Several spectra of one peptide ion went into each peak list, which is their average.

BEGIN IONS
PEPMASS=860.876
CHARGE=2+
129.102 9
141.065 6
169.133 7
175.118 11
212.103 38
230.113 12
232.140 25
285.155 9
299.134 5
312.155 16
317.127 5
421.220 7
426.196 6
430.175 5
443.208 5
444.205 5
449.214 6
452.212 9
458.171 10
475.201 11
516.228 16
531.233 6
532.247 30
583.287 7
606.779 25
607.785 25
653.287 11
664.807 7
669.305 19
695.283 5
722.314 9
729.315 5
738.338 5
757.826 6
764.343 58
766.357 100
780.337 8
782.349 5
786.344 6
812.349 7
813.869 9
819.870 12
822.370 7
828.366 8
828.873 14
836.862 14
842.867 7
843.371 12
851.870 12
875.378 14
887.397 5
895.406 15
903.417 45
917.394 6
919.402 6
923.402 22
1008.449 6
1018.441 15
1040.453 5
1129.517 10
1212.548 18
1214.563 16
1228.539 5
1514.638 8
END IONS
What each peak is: 766.36 -> y8+; 903.42 -> y9+; 212.10 -> b3-H2O+; 532.25 -> y6+; 232.14 -> y2+; 669.31 -> y7+; 1018.44 -> y10+; 851.87 -> parent-H2O++; 230.11 -> b3+; 475.20 -> b5+; 175.12 -> y1+; 458.17 -> b5-NH3+; 452.21 -> y9++; 141.07 -> b2-H2O+; 449.21 -> int(VDHP); 443.21 -> y9-H2O++; 317.13 -> int(AMN)
Candidate: GTAMNP[Dioxidation]VDHPHGGGEGR (confidence 0.99)
Formula: C68H105N25O26S | From protein: Large ribosomal subunit protein uL2 (rplB, P60422) | Protein positions: 222-238 | Species: Escherichia coli | Order not shown by the fragments: G1-A3, M4-N5, P6-V7, G12-E15

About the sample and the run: Species sampled: Escherichia coli. Precursor fragmentation: HCD.